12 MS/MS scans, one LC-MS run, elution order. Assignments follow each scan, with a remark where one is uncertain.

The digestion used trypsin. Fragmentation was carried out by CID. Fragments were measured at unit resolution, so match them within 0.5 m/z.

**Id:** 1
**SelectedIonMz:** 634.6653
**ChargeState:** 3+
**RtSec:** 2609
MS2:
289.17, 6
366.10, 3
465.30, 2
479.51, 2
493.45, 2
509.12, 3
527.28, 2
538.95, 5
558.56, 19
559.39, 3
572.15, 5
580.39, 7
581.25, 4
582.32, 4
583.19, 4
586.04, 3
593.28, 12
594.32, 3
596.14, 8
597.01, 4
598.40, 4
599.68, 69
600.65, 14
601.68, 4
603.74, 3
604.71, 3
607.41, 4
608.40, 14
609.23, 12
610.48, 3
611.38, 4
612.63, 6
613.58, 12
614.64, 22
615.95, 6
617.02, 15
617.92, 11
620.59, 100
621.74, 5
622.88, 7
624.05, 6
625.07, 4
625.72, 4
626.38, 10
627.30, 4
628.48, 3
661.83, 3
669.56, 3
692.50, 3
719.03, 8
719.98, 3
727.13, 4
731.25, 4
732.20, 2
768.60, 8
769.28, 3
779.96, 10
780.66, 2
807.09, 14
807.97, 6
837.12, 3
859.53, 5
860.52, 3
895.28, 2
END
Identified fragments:
mz,ion
289.17,y(2)
465.30,b(4)
558.56,y(14)³⁺
596.14,y(15)³⁺
807.09,b(14)²⁺
859.53,y(7)
860.52,y(7)+i
Potential peptides: {"DIHVVHFHGQTLLDNR with an M+1 precursor": "90%"}
Modifications: none; Bonds covered: 5 of 15

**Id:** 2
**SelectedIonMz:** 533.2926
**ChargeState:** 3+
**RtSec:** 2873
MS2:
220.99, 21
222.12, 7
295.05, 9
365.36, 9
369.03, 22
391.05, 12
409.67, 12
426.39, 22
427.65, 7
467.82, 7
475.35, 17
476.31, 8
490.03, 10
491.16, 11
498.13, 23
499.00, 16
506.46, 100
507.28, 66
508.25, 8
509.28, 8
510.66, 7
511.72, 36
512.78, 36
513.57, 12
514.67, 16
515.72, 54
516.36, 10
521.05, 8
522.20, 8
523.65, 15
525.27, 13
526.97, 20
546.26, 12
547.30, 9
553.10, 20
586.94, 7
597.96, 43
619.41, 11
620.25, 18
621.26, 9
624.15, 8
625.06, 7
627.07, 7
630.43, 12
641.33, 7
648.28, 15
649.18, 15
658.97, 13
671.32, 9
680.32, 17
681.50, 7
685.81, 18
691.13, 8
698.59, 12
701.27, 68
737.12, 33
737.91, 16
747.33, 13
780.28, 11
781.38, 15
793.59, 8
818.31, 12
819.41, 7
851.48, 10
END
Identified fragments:
mz,ion
391.05,y(6)²⁺
409.67,b(7)²⁺
426.39,y(7)²⁺
546.26,b(9)²⁺
648.28,b(5)
747.33,b(6)
780.28,y(6)
818.31,b(7)
819.41,b(7)+i
851.48,y(7)
Potential peptides: {"[Carbamidomethyl]-GRYLTVAC[Carbamidomethyl]IFRGK": "35%"}

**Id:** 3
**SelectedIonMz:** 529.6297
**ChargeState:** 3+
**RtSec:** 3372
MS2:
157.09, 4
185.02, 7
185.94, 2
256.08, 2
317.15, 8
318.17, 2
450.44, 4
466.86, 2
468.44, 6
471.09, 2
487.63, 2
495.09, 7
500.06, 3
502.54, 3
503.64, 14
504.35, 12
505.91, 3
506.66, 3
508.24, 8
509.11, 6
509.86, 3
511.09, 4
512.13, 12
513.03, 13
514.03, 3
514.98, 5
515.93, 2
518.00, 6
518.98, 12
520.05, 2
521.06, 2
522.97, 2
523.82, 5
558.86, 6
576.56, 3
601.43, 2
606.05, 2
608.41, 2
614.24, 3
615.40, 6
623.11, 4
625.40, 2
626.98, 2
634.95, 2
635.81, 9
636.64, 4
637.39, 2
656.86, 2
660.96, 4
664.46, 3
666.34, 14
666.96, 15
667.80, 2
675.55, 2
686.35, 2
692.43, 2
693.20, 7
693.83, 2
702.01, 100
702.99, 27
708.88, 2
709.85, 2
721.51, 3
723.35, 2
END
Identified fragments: none
Potential peptides: not identified

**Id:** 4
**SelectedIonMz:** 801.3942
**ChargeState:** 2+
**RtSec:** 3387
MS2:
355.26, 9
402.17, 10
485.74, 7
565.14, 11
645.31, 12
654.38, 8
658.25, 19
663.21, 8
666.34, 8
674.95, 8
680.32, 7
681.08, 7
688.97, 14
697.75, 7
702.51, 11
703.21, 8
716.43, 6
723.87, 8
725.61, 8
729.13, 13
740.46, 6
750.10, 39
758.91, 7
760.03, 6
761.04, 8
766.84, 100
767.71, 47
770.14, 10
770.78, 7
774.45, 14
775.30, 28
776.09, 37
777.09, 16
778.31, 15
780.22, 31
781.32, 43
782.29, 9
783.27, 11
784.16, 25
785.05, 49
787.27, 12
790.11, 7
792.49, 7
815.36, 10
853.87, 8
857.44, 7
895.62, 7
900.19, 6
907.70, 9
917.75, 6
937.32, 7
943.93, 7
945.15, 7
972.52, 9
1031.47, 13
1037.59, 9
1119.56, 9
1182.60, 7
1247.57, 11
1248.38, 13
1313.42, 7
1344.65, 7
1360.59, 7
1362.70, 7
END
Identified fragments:
mz,ion
355.26,b(3)
402.17,y(3)
565.14,y(4)
658.25,b(6)
666.34,y(5)
716.43,y(12)²⁺
781.32,y(6)
782.29,y(6)+i
792.49,precursor-H2O²⁺
1031.47,y(8)
1182.60,b(10)-H2O
1247.57,y(10)
1313.42,b(11)
1360.59,y(11)
Potential peptides: {"[Carbamidomethyl]-LAISESYDTYINR": "40%"}

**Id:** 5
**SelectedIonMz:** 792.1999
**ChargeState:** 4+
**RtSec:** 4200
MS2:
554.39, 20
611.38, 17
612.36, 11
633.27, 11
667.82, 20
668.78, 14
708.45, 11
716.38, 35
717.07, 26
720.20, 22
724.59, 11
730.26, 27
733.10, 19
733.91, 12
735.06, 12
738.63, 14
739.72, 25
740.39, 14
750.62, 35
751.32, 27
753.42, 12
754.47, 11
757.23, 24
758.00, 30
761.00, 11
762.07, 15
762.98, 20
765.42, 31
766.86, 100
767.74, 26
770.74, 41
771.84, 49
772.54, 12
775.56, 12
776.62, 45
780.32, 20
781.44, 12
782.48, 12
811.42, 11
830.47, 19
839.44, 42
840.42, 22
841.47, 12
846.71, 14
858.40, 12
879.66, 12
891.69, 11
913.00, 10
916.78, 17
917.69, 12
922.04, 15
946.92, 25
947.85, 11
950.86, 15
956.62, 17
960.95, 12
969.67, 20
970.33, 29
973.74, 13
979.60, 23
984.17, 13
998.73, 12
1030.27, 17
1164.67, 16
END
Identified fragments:
mz,ion
554.39,b(9)²⁺
724.59,b(12)²⁺ or y(7)-H2O
738.63,y(14)²⁺
770.74,y(21)³⁺
776.62,b(20)³⁺
839.44,y(8)
840.42,y(8)+i
916.78,y(17)²⁺
1030.27,y(19)²⁺
Potential peptides: {"[Carbamidomethyl]-IEASRNELHNLLDKPQLQGIPVLVLGNK": "55%", "IEASRNELH[Carbamidomethyl]NLLDKPQLQGIPVLVLGNK": "5%", "IE[Carbamidomethyl]ASRNELHNLLDKPQLQGIPVLVLGNK": "5%", "IEASRNE[Carbamidomethyl]LHNLLDKPQLQGIPVLVLGNK": "5%"}
These differ only in where the modification sits.

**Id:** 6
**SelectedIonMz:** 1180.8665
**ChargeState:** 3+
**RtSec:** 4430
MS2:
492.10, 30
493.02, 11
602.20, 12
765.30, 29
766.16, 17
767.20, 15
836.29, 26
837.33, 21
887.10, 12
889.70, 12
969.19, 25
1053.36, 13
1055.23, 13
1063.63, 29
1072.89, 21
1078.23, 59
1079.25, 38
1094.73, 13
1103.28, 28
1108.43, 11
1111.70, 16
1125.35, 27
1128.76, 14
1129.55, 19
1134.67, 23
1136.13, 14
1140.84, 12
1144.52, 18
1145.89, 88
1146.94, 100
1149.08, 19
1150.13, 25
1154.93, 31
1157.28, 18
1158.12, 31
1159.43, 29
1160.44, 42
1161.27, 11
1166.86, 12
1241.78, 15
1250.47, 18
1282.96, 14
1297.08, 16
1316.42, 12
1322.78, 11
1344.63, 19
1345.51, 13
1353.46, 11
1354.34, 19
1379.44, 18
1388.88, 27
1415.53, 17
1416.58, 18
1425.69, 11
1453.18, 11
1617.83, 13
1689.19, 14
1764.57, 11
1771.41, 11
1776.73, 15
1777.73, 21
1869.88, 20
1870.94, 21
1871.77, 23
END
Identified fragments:
mz,ion
602.20,y(5)
765.30,y(6)
766.16,y(6)+i
836.29,y(7)
969.19,y(16)²⁺
1078.23,y(9)
1079.25,y(9)+i
1353.46,b(23)²⁺
1379.44,y(23)²⁺ or b(24)-H2O²⁺
1388.88,b(24)²⁺
1415.53,y(24)²⁺
1416.58,b(12)
1689.19,y(29)²⁺
1764.57,b(15)
1776.73,y(15)
Potential peptides: {"YLSNAYAR[Deamidated]EEFASTC[Carbamidomethyl]PDDEEIELAYEQVAR": "20%", "YLSN[Deamidated]AYAREEFASTC[Carbamidomethyl]PDDEEIELAYEQVAR": "10%"}
These differ only in where the modification sits.

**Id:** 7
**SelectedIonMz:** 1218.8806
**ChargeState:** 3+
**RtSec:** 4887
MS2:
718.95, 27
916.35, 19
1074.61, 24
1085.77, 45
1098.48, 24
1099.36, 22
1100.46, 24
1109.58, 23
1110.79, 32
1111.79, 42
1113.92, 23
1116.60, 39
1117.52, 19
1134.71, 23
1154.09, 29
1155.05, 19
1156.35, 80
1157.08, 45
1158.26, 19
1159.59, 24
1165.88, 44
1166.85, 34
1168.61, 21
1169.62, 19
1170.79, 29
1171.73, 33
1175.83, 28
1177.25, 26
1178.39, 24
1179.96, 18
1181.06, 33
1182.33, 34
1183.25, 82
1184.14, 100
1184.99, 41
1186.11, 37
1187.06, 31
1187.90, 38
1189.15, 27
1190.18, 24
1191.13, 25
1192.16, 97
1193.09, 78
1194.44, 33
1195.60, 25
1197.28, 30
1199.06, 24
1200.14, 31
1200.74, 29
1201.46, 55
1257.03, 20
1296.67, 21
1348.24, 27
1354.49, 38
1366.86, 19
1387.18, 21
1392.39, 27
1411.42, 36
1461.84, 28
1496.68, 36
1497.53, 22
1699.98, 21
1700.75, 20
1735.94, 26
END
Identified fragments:
mz,ion
718.95,y(12)²⁺
1175.83,y(20)²⁺
1296.67,y(22)²⁺
1354.49,y(23)²⁺
1411.42,y(24)²⁺
1496.68,y(26)²⁺
1699.98,y(29)²⁺
Potential peptides: {"[Carbamidomethyl]-KADYQAVDDEIEANIEEIDANEEDIDDGFRR": "30%"}

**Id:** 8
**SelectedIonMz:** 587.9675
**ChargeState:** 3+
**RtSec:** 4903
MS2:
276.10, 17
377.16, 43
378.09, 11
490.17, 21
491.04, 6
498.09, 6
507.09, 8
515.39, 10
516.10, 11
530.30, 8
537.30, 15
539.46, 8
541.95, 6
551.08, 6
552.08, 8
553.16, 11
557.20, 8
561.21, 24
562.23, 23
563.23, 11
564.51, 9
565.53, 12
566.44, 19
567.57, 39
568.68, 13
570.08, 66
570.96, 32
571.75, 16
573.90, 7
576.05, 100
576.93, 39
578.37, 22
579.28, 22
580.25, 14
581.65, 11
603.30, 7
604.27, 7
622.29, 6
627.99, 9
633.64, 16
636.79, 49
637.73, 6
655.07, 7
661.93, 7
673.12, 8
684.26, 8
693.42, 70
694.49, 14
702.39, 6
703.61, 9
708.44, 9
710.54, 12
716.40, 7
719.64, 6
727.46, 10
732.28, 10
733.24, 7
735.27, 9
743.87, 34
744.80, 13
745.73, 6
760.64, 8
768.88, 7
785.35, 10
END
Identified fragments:
mz,ion
276.10,y(2)
377.16,y(3)
378.09,y(3)+i
490.17,y(4)
491.04,y(4)+i
515.39,y(9)²⁺
603.30,y(5)
636.79,b(12)²⁺
693.42,b(13)²⁺
732.28,y(6)
743.87,b(14)²⁺
Potential peptides: {"[Carbamidomethyl]-GTGTDEDALIEILTTR": "30%", "GTGTDED[Carbamidomethyl]ALIEILTTR": "5%"}
These differ only in where the modification sits.

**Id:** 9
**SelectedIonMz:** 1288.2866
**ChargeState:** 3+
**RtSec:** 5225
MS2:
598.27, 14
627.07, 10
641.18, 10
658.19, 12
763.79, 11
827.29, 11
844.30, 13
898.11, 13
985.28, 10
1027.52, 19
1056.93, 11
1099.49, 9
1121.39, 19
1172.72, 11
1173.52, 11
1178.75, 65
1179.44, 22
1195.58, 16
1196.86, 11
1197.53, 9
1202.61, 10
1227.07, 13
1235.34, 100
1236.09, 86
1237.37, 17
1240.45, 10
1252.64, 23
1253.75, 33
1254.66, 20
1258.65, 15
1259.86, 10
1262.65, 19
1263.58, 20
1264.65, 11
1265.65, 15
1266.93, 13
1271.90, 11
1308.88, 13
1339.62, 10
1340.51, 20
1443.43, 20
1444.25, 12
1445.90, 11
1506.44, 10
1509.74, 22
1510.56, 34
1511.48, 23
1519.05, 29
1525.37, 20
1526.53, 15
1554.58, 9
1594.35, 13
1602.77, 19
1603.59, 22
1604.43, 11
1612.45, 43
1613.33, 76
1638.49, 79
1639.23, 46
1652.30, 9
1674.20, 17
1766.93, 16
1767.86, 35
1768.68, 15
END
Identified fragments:
mz,ion
598.27,y(5)-H2O or y(10)²⁺
627.07,y(11)²⁺
658.19,b(6)
844.30,b(8)
898.11,y(16)²⁺
1195.58,y(10)
1252.64,y(11)
1339.62,y(12)
1509.74,y(27)²⁺
1602.77,y(29)²⁺
1652.30,y(30)²⁺
1766.93,b(16)
Potential peptides: {"ALFNLVGEPSLYC[Carbamidomethyl]TSNDGEIGVWSGPPPQC[Carbamidomethyl]IELNK with an M+1 precursor": "80%"}

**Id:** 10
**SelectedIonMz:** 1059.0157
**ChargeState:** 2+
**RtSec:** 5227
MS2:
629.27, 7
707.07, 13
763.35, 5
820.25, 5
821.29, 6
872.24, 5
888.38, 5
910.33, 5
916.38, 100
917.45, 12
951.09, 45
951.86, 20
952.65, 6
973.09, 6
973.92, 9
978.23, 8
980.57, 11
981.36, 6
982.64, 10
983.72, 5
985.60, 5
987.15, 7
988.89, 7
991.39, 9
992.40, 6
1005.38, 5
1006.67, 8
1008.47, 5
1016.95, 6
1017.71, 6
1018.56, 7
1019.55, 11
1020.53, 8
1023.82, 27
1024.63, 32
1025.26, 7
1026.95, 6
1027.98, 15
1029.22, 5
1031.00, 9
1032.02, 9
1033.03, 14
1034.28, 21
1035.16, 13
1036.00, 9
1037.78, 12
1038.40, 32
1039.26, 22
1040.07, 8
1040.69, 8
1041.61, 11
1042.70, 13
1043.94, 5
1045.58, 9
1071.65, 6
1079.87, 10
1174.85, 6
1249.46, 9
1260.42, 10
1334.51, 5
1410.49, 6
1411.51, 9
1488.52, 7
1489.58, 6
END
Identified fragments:
mz,ion
629.27,b(5)
707.07,y(7)
820.25,y(8)
916.38,y(9)-NH3
917.45,y(9)-NH3+i
1034.28,y(10)
1035.16,y(10)+i
Potential peptides: {"[Carbamidomethyl]-TIDIEPDIETLLSQQSGNS": "35%"}

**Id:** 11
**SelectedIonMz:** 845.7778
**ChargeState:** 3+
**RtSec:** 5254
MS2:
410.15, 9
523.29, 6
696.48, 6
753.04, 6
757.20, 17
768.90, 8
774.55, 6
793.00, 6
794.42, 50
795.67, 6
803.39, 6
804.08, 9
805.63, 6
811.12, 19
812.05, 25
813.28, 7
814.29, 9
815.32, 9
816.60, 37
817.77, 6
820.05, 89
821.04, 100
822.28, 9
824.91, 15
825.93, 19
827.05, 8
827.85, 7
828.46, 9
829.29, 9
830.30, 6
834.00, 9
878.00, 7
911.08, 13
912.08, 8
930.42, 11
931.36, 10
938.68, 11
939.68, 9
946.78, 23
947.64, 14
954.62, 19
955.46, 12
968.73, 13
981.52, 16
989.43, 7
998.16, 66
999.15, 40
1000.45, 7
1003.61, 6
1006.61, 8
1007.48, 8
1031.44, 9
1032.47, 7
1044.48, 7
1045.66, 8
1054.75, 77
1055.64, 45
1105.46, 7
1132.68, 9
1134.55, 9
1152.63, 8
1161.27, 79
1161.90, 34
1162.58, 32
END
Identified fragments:
mz,ion
410.15,b(5)-H2O
523.29,b(6)-H2O
696.48,b(14)²⁺
753.04,b(15)²⁺
794.42,b(16)-H2O²⁺ or b(9)-H2O
803.39,b(16)²⁺
911.08,y(16)²⁺
930.42,y(8)
946.78,b(19)²⁺
954.62,y(17)²⁺
998.16,y(18)²⁺
1003.61,b(20)²⁺
1031.44,y(9)
1032.47,y(9)+i
1054.75,y(19)²⁺
1132.68,y(21)²⁺
1161.27,y(22)²⁺
Potential peptides: {"TIGGVISSPELAEDLTGTEILLER, carrying a sodium ion in place of a proton (+21.982 Da) at an undetermined site": "40%"}

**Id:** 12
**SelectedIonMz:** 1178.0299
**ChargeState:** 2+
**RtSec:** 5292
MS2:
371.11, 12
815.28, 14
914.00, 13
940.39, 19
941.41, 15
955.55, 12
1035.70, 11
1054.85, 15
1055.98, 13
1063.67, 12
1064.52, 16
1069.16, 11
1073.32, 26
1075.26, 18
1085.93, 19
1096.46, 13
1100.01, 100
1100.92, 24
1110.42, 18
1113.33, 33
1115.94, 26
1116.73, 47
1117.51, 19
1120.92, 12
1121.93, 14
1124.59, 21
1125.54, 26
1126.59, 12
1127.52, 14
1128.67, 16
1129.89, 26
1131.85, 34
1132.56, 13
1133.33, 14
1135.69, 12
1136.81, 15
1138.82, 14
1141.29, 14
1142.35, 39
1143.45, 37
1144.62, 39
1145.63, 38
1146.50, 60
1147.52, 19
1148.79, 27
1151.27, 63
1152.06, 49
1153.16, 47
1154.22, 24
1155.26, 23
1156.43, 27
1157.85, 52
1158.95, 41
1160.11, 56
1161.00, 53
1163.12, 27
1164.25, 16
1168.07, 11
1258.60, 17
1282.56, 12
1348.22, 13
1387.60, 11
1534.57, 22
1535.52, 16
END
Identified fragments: none
Potential peptides: unknown